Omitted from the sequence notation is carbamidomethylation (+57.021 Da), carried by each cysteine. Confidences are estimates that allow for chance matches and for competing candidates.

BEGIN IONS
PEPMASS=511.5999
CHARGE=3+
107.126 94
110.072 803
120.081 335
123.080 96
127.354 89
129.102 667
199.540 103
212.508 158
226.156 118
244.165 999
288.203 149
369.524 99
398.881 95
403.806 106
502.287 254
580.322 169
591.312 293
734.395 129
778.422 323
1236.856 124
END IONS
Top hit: KYVWLHDSSELR
Posterior probability: 0.60
Observed mass: 1531.778 Da
Identified fragments:
y2+	288.20
y5+	591.31
immonium H	110.07

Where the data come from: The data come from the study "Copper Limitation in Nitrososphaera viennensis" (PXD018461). Sample: Nitrososphaera viennensis EN76. Recorded for this sample: strain: EN76; material: cells; treatment: copper limitation (TETA chelator); time: 13 days; extract: TRIzol protein extract. Proteins were proteolysed with trypsin. Acquisition was done on Q Exactive Plus. The software merged each recognised isotope cluster into one peak at charge 1.